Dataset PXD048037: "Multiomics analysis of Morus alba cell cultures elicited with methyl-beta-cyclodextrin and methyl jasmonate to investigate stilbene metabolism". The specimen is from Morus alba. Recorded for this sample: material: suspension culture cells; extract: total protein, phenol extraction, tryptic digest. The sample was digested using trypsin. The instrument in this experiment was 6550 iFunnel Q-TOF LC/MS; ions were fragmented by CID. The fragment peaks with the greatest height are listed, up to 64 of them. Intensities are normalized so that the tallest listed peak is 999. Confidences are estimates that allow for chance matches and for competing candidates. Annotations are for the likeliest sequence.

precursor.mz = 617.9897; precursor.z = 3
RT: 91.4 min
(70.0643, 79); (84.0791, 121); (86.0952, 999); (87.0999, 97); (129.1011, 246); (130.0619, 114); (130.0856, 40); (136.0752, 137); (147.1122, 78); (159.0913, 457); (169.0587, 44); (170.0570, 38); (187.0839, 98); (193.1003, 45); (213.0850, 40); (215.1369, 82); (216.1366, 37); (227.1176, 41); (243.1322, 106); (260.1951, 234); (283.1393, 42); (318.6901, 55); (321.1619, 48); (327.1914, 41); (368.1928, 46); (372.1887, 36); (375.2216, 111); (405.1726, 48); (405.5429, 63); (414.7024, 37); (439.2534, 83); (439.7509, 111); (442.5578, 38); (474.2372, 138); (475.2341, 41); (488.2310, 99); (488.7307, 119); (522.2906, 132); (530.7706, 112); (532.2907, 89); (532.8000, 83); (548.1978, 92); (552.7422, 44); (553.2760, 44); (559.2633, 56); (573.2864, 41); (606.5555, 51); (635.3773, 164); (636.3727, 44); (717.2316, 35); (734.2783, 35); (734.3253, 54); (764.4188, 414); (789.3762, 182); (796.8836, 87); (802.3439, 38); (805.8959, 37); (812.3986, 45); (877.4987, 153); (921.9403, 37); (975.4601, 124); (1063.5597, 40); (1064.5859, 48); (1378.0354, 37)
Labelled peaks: immonium P = 70.0643, immonium K-NH3 = 84.0791, immonium L/I = 86.0952, immonium L/I M+1 = 87.0999, y1-H2O = 129.1011, y1-NH3 = 130.0856, immonium Y = 136.0752, y1 = 147.1122, immonium W = 159.0913, internal-DP = 213.0850, internal-IE-CO = 215.1369, internal-IE = 243.1322, y2 = 260.1951, y3 = 375.2216, y7^2 = 439.2534, b8^2 = 488.2310, b8^2 M+1 = 488.7307, y4 = 522.2906, y8^2 = 532.2907, y5 = 635.3773, y6 = 764.4188, b7 = 789.3762, b13^2 = 796.8836, y13^2 = 805.8959, y7 = 877.4987, b8 = 975.4601
Sequence: IKDPDGYWIEIFDLK
Chance of being right: 99%
Modifications: none
Cleavages seen: 9 of 14
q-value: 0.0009
Source protein: Lactoylglutathione lyase (L484_020618, W9SXH6)
Termini: one end was not made by the enzyme
Residues the ladder does not order: I1-K2, D3-Y7